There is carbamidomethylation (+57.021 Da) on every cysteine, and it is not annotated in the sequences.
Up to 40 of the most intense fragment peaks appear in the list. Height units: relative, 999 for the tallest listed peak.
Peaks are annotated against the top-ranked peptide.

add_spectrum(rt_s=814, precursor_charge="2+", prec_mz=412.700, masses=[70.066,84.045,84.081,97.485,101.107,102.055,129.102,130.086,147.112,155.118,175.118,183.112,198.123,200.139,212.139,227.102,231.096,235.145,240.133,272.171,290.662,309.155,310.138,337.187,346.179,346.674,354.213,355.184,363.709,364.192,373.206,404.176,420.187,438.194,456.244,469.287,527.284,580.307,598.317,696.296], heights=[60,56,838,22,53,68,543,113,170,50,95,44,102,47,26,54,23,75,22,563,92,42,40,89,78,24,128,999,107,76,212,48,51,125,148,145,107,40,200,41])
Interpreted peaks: y1 (147.11), y3 (373.21), y6 (696.30), b2 (200.14), y1-H2O (129.10), y1-NH3 (130.09), y4-H3PO4 (456.24), y5-H3PO4 (527.28), y6-H3PO4 (598.32), b2-NH3 (183.11), b4-H3PO4 (354.21), b6-H3PO4 (580.31), b6-H3PO4^2 (290.66), a1 (101.11), precursor-H3PO4^2 (363.71), imm P (70.07), imm E-H2O (84.05), imm K-NH3 (84.08), imm E (102.06)
Peptide: KAAT(ph)PEK 99%
Chemical formula: C32H58N9O14P
Calculated monoisotopic mass: 823.3841 Da
Explained intensity: 53%
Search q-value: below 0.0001
Precursor neutral mass: 823.385 Da

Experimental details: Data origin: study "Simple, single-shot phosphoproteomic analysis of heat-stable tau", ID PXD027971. The study covers Macaca mulatta and Rattus norvegicus. Digested with trypsin. Data were collected on Q Exactive.